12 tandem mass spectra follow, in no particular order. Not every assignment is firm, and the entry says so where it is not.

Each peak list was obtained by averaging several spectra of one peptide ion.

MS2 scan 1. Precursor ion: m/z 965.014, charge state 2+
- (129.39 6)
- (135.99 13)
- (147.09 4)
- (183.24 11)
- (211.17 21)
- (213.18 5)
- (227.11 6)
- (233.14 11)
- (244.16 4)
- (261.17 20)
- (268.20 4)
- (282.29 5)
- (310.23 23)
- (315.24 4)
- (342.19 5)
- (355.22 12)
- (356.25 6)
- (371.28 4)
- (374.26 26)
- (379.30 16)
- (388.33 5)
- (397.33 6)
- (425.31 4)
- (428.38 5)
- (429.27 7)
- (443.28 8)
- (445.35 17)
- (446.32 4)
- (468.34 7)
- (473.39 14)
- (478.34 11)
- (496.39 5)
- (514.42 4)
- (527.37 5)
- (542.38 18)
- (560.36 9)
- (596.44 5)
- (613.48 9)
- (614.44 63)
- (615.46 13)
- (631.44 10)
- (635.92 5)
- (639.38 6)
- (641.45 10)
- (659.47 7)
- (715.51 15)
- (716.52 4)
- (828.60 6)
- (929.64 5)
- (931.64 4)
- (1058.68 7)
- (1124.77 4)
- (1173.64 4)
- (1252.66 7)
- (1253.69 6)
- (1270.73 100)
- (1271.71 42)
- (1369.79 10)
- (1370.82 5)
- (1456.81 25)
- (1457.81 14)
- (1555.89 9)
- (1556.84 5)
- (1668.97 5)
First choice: YPLVSVPDETLTPEQLK
Probability correct: 99%
Peaks accounted for:
- y11, 1270.73
- y5, 614.44
- y11 13C, 1271.71
- b3, 374.26
- y13, 1456.81
- b2, 261.17
- b5-H2O, 542.38
- a4, 445.35
- y6, 715.51
- b4, 473.39
- y13 13C, 1457.81
- y5 13C, 615.46
- a2, 233.14
- b6-H2O, 641.45
- a6, 631.44
- y12, 1369.79
- b5, 560.36
- y14, 1555.89
- y9, 1058.68
- y11-H2O, 1252.66
- b6, 659.47
- y7, 828.60
- y8, 929.64
- y14 13C, 1556.84
- y5-H2O, 596.44
- y12 13C, 1370.82
- y11++, 635.92
- y15, 1668.97
- y3, 388.33
- y6 13C, 716.52
- y1, 147.09
- y10, 1173.64
- y3-NH3, 371.28
- b2-NH3, 244.16

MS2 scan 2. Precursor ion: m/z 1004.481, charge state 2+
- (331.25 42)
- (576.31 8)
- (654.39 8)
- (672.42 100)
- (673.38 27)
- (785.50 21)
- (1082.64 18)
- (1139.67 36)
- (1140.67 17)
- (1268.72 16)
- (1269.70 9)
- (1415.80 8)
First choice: YIDSNFEGPSLLPEDPSK
Probability correct: 90%
Peaks accounted for:
- y6, 672.42
- y3, 331.25
- y11, 1139.67
- y6 13C, 673.38
- y7, 785.50
- y10, 1082.64
- y11 13C, 1140.67
- y12, 1268.72
- y12 13C, 1269.70
- y13, 1415.80
- y6-H2O, 654.39
- b5-NH3, 576.31

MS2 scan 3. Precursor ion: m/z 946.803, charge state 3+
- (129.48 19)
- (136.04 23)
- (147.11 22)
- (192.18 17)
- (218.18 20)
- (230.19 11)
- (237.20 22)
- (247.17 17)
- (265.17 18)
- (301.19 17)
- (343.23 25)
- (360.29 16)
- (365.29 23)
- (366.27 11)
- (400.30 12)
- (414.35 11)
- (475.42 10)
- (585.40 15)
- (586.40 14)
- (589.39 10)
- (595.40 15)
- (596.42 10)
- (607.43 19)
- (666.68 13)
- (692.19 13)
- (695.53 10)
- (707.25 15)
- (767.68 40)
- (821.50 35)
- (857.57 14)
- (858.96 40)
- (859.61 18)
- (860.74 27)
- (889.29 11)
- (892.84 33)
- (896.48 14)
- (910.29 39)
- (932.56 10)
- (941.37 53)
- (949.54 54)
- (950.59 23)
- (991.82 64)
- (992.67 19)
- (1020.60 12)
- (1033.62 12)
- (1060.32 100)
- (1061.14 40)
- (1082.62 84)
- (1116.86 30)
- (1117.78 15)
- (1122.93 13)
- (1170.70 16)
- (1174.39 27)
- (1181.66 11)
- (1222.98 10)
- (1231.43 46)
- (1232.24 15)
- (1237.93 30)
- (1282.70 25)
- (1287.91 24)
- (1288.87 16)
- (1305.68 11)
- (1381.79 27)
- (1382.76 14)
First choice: YTINDIHYVADSDRLIPAGETEFAK
Probability correct: 99%
Peaks accounted for:
- y19++, 1060.32
- y18++, 991.82
- y9, 949.54
- y22++, 1231.43
- y14++, 767.68
- y23+++, 858.96
- y17++, 910.29
- y22+++, 821.50
- y24+++, 892.84
- y20++, 1116.86
- b22++, 1237.93
- y16++, 860.74
- y21++, 1174.39
- y23++, 1287.91
- Imm-Y, 136.04
- y3, 365.29
- y9 13C, 950.59
- a2, 237.20
- y1, 147.11
- y2, 218.18
- b5 or y17+++, 607.43
- b2, 265.17
- b2-H2O, 247.17
- b3-H2O, 360.29
- y19+++ or y6-NH3, 707.25
- y5, 595.40
- b7, 857.57
- b20++, 1122.93
- y12++, 666.68
- b8, 1020.60
- b15++, 889.29
- b11, 1305.68
- y9++ or b4-NH3, 475.42
- b5-H2O, 589.39
- y9-NH3, 932.56

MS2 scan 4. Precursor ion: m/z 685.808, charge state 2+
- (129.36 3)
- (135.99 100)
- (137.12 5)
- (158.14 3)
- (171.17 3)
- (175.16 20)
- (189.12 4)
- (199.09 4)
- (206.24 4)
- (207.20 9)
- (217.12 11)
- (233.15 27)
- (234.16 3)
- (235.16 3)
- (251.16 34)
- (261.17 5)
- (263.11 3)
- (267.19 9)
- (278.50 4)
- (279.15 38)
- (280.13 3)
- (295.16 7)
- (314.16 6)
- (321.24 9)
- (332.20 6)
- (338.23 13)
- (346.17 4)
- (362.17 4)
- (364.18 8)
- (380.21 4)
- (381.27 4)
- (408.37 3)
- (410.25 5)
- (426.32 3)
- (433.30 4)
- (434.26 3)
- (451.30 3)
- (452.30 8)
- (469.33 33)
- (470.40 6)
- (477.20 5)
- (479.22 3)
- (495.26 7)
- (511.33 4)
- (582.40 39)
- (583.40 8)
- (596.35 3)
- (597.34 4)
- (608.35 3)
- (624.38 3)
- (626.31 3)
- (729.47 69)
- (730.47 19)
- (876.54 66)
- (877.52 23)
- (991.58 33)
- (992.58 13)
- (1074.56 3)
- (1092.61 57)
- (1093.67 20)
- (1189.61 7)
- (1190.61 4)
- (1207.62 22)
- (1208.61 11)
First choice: YDTDFFIMYR
Probability correct: 99%
Peaks accounted for:
- y5, 729.47
- y6, 876.54
- y8, 1092.61
- y4, 582.40
- b2, 279.15
- a2, 251.16
- y7, 991.58
- y3, 469.33
- y6 13C, 877.52
- y9, 1207.62
- y1, 175.16
- y8 13C, 1093.67
- y5 13C, 730.47
- y2, 338.23
- y7 13C, 992.58
- y9 13C, 1208.61
- y2-NH3, 321.24
- y3-NH3, 452.30
- y4 13C, 583.40
- b4, 495.26
- y9-H2O, 1189.61
- y3 13C, 470.40
- b2-H2O, 261.17
- b4-H2O, 477.20
- b3-H2O, 362.17
- b3, 380.21
- b5-H2O, 624.38
- y3-H2O, 451.30
- y1-NH3, 158.14
- y8-H2O, 1074.56

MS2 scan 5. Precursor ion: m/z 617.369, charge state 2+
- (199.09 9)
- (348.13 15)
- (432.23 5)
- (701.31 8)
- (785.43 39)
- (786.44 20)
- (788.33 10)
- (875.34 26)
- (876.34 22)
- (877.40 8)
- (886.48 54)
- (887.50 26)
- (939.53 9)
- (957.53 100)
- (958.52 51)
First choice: YLATAVVVNKR
Probability correct: 90%
Peaks accounted for:
- y9, 957.53
- y8, 886.48
- y9 13C, 958.52
- y7, 785.43
- y8 13C, 887.50
- y7 13C, 786.44
- b3, 348.13
- y9-H2O, 939.53
- b4-NH3, 432.23

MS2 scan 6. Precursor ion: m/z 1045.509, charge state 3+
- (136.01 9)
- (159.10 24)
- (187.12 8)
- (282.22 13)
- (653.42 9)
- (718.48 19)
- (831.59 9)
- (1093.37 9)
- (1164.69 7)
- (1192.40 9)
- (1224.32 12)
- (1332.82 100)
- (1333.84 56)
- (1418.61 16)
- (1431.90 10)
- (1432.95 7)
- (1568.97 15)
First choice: VTVSDWM(+15.99)DTVTDAEHVPASVFLGPEFLR
Probability correct: 85%
Lower-ranked matches: VTVSDW(+15.99)MDTVTDAEHVPASVFLGPEFLR, 5%
Peaks accounted for, taking the likeliest candidate:
- y12, 1332.82
- y12 13C, 1333.84
- Imm-W, 159.10
- y6, 718.48
- y25++, 1418.61
- y14, 1568.97
- b3-H2O, 282.22
- y22++, 1224.32
- y13, 1431.90
- y7, 831.59
- y20++, 1093.37
- y10, 1164.69
- y13 13C, 1432.95

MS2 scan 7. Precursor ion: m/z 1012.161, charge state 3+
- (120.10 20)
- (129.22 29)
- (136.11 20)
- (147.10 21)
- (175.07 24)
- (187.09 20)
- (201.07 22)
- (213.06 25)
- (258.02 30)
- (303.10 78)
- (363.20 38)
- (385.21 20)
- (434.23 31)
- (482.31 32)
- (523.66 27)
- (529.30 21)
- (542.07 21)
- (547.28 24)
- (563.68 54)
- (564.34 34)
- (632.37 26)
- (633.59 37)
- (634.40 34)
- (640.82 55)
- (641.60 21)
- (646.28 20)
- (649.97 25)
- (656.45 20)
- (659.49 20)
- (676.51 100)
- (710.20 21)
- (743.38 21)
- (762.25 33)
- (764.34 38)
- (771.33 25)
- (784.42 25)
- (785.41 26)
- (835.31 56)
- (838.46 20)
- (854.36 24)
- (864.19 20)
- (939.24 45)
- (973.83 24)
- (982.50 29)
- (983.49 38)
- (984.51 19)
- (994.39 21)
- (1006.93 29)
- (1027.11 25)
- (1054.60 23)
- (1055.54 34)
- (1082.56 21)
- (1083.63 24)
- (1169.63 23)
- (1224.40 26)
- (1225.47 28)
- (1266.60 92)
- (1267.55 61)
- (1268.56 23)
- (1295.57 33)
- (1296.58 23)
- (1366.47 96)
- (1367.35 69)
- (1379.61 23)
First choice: VPTGAGLGGGSSNAATALWAANQFAGC(+57.02)IASEK
Probability correct: 90%
Peaks accounted for:
- b17-H2O++, 676.51
- y13, 1366.47
- y13 13C, 1367.35
- y8, 835.31
- b16-H2O++, 640.82
- y3, 363.20
- y7, 764.34
- b13, 1055.54
- y12, 1295.57
- y4, 434.23
- y9, 982.50
- b16++, 649.97
- b23++, 1027.11
- b11, 854.36
- y5, 547.28
- a15, 1169.63
- y12 13C, 1296.58
- y5-H2O, 529.30
- y1, 147.10
- Imm-F, 120.10

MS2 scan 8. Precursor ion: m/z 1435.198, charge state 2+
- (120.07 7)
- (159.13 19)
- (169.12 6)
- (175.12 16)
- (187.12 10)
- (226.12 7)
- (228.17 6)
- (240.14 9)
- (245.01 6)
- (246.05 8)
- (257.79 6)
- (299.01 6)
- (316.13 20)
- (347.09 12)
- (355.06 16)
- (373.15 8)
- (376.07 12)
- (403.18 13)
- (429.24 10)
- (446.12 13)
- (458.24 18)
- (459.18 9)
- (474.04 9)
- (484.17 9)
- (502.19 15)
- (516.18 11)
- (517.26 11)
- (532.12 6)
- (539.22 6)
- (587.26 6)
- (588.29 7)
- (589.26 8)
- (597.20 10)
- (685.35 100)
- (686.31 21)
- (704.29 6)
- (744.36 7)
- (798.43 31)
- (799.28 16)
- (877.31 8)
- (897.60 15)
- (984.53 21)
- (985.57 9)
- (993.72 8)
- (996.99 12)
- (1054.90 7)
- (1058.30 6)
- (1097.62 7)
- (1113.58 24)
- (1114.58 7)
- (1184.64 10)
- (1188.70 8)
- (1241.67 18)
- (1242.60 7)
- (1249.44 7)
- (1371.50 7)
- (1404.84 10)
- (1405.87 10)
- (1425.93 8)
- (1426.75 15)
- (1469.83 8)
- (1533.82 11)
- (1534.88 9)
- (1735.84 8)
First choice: VSWELFDEQSDEYKESVLPAAVTAR
Probability correct: 99%
Peaks accounted for:
- y7, 685.35
- y8, 798.43
- y11, 1113.58
- y10, 984.53
- y7 13C, 686.31
- y12, 1241.67
- y8 13C, 799.28
- y1, 175.12
- b3-H2O, 355.06
- y9, 897.60
- b4, 502.19
- y4, 446.12
- y3, 347.09
- y18++, 996.99
- y14, 1533.82
- y5, 517.26
- y4-NH3, 429.24
- b2, 187.12
- y21++, 1184.64
- y13 13C, 1405.87
- b5-H2O, 597.20
- y13, 1404.84
- b4-H2O, 484.17
- y10 13C, 985.57
- y14 13C, 1534.88
- y2, 246.05
- b3, 373.15
- prec-H2O++, 1425.93
- y16, 1735.84
- b7, 877.31
- y11 13C, 1114.58
- Imm-F, 120.07
- y6, 588.29
- b6-H2O, 744.36
- y12 13C, 1242.60
- b2-H2O, 169.12
- a5, 587.26
- y2-H2O, 228.17

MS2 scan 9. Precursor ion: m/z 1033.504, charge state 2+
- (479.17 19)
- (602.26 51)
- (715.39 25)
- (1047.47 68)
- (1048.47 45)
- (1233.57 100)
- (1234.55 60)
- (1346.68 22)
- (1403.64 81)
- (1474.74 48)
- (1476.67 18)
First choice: YLDSLAGLWC(+57.02)TALGGSEPR
Probability correct: 90%
Peaks accounted for:
- y11, 1233.57
- y13, 1403.64
- y10, 1047.47
- y11 13C, 1234.55
- y6, 602.26
- y14, 1474.74
- y10 13C, 1048.47
- y7, 715.39
- y12, 1346.68
- b4, 479.17

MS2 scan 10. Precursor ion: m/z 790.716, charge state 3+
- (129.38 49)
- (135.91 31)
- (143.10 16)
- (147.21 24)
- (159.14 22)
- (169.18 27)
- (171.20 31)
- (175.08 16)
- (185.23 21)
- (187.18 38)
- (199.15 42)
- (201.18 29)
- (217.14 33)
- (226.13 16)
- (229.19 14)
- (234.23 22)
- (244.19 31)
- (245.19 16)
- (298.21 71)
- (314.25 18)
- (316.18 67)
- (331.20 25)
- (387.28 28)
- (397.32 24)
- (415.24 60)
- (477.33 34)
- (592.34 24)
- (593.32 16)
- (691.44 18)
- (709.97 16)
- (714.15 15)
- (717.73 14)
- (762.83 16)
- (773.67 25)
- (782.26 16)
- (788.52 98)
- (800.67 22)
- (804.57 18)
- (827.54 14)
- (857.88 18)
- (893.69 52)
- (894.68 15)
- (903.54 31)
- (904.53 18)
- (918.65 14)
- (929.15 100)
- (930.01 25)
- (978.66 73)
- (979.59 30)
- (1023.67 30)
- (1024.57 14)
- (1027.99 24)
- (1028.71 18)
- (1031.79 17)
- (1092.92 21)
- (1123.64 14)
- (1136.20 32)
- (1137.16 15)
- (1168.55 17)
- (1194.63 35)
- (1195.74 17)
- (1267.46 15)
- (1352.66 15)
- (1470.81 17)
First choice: VSEVVAADEFEYKDPVDGSVSK
Probability correct: 99%
Peaks accounted for:
- y17++, 929.15
- y8, 788.52
- y18++, 978.66
- b3-H2O, 298.21
- b3, 316.18
- b4, 415.24
- y16++, 893.69
- b2, 187.18
- y11, 1194.63
- y5, 477.33
- y2-NH3, 217.14
- y21++, 1136.20
- y9, 903.54
- a4, 387.28
- b2-H2O, 169.18
- b4-H2O, 397.32
- y6, 592.34
- y19++, 1027.99
- y1, 147.21
- y14++, 800.67
- a2, 159.14
- y2, 234.23
- y20++, 1092.92
- y15++, 857.88
- y7, 691.44
- y9 13C, 904.53
- y11 13C, 1195.74
- y13, 1470.81

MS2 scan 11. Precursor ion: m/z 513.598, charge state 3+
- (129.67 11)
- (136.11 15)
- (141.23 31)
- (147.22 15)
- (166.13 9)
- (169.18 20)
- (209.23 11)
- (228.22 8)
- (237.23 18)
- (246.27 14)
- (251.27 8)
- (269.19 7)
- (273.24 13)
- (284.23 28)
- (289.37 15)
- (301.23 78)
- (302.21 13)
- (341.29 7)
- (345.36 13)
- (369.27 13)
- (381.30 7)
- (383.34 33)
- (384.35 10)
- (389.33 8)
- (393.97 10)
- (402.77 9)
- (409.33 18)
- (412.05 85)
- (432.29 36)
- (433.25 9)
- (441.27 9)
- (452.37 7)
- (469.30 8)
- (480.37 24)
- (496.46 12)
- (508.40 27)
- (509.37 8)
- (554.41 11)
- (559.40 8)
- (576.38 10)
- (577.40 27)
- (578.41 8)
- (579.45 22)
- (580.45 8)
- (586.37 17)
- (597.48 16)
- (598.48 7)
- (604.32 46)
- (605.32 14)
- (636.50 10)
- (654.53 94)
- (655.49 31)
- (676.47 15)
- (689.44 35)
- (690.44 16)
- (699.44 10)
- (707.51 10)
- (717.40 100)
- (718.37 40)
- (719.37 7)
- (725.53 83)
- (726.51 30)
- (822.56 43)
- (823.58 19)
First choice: YHMN(+0.98)GLPAGTIHVK
Probability correct: 99%
Peaks accounted for:
- b6, 717.40
- y6, 654.53
- y8++, 412.05
- y7, 725.53
- b2, 301.23
- b5, 604.32
- y8, 822.56
- b6 13C, 718.37
- b3, 432.29
- y3, 383.34
- y6 13C, 655.49
- y7 13C, 726.51
- y8 13C, 823.58
- y5, 597.48
- y1, 147.22
- b5 13C, 605.32
- y2, 246.27
- a2, 273.24
- y4, 496.46
- y11++, 554.41
- y6-H2O, 636.50
- y3 13C, 384.35
- b3 13C, 433.25
- y2-H2O, 228.22
- y5 13C, 598.48

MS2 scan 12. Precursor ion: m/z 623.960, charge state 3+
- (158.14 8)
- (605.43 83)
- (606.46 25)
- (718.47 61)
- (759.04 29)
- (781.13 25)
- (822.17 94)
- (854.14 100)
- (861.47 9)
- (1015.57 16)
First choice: YQDDLRDM(+15.99)VLETAER
Probability correct: 60%
Peaks accounted for:
- y14++, 854.14
- y5, 605.43
- y6, 718.47
- y13-H2O++, 781.13
- y5 13C, 606.46
- y1-NH3, 158.14

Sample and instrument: Sample: Zea mays. Fragmentation | HCD. Fragment m/z values are accurate only to about 0.5.